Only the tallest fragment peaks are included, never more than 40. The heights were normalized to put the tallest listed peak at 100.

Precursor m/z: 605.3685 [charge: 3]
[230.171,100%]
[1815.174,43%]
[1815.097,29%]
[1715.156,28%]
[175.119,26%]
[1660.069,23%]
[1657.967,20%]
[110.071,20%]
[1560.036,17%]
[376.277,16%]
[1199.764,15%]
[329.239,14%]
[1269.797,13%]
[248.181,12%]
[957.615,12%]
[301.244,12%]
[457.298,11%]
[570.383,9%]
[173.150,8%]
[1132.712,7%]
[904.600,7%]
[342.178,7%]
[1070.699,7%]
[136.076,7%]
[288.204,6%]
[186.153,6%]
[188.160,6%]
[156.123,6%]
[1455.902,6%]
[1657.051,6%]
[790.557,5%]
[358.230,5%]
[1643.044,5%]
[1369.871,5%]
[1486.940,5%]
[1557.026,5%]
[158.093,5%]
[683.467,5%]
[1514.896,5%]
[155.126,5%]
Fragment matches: 230.171 whole tag; 175.119 y(1); 1269.797 b(8); 957.615 b(5); 342.178 y(3)-NH3; 1070.699 b(6); 1455.902 b(10); 358.230 b(2); 158.093 y(1)-NH3
Suggested sequence: [TMT6plex]-AGLK[TMT6plex]ELQAVSPSR (strong, 90%)
Modifications: a TMT 6/10/11-plex tag on the N-terminus and a TMT 6/10/11-plex tag on K4; Chemical formula: C74[13C]8H142N20[15N]2O23; Calculated mass: 1813.0827 Da; Precursor mass error: +0.5 ppm; From protein: Asparagine synthetase domain-containing protein 1 (ASNSD1, Q9NWL6); Location: 411-423; Protein's organism: Homo sapiens

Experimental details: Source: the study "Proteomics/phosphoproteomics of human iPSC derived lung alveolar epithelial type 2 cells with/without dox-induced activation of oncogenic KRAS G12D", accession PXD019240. Sample source (organism): Homo sapiens. Sample conditions: strain: iPSC line with NKX2-1 GFP and SFTPC tdTomato reporters; material: iPSC-derived alveolar epithelial type 2 cells; genotype: doxycycline-inducible KRAS G12D in AAVS1; extract: whole proteome; tmt mix: doxycycline vs vehicle. Proteins were subjected to digestion with trypsin. Acquisition was done on Q Exactive HF-X. Fragments with a clear isotope pattern were recalculated as singly charged ions.